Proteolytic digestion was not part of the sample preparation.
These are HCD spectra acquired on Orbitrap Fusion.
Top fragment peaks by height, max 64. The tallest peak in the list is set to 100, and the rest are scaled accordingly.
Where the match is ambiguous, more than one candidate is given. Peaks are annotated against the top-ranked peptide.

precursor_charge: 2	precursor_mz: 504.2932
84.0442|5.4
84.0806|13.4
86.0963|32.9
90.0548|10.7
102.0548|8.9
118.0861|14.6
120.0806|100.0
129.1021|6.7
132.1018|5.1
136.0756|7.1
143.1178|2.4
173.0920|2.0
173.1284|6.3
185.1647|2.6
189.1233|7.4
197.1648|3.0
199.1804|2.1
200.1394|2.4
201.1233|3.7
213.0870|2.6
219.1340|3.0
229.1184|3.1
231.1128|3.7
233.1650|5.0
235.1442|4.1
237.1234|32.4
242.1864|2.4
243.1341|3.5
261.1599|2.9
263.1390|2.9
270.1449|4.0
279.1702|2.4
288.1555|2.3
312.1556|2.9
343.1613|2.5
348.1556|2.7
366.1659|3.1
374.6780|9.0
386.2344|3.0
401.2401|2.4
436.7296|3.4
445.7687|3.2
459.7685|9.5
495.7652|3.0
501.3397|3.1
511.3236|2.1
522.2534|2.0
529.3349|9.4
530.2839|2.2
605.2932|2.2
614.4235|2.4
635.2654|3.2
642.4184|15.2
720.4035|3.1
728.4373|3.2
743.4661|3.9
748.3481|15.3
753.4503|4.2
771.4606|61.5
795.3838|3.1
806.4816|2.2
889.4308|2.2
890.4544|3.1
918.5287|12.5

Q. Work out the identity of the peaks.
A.
90.0548 y1 +A
237.1234 y2 +F
366.1659 y3 +E
242.1864 b2 +KL
529.3349 b5 +SSL
642.4184 b6 +L
771.4606 b7 +E
386.2344 b7²⁺
918.5287 b8 +F
459.7685 b8²⁺
348.1556 y3-H2O
511.3236 b5-H2O
753.4503 b7-H2O
501.3397 a5
614.4235 a6
743.4661 a7
173.1284 int. LS-CO
201.1233 int. LS
243.1341 int. LE
270.1449 int. LSS-H2O
288.1555 int. LSS
401.2401 int. LSSL
84.0442 imm(E-H2O)
84.0806 imm(K-NH3)
86.0963 imm(L/I)
102.0548 imm(E)
120.0806 imm(F)

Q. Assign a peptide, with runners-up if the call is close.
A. KLSSLLEFA
Estimated probability: 99%

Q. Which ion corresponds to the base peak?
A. The peak at m/z 120.0806 is imm(F): the immonium ion of phenylalanine.

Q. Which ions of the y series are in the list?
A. y1, y2 and y3.